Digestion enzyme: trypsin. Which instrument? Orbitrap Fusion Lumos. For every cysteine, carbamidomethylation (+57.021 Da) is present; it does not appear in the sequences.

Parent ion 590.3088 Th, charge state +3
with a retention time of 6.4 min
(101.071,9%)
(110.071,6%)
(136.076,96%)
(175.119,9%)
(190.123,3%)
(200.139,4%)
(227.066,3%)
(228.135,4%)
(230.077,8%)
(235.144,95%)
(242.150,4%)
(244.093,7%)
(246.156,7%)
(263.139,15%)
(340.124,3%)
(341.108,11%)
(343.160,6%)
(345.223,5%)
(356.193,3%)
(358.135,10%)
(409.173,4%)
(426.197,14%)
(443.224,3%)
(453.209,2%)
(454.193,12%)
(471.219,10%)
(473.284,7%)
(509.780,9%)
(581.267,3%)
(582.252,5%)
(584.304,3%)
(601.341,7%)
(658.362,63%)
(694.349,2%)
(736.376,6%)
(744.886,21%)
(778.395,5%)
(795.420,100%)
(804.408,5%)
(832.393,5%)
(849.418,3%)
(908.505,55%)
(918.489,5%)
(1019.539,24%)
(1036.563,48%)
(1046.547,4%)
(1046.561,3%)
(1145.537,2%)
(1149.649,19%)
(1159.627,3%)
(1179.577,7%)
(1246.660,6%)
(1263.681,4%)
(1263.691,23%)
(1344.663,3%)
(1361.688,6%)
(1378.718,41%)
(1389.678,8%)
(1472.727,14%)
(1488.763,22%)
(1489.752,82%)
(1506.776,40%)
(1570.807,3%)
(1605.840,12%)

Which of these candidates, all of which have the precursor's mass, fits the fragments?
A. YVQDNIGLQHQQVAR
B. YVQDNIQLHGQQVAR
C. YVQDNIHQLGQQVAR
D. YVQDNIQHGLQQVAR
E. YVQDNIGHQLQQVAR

Chosen: B (YVQDNIQLHGQQVAR). Count the b and y ions that match: 12 for A, 15 for B, 13 for C, 13 for D and 12 for E.

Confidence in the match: very strong, 99%
Fragment ions: Q immonium 101.071, H immonium 110.071, Y immonium 136.076, y1 175.119, VQ-CO internal 200.139, VQ internal 228.135, DN internal 230.077, a2 235.144, IQ internal 242.150, QD internal 244.093, y2 246.156, b2 263.139, VQD internal 343.160, y3 345.223, NIQ internal 356.193, QDN internal 358.135, QDNI internal 471.219, y4 473.284, precursor-H2O+++ 584.304, y5 601.341, y6 658.362, y13-H2O++ 744.886, y7-NH3 778.395, y7 795.420, y8 908.505, y9-NH3 1019.539, y9 1036.563, y10 1149.649, y11-NH3 1246.660, y11 1263.691, y12-NH3 1361.688, y12 1378.718, y13-H2O 1488.763, y13-NH3 1489.752, y13 1506.776, y14 1605.840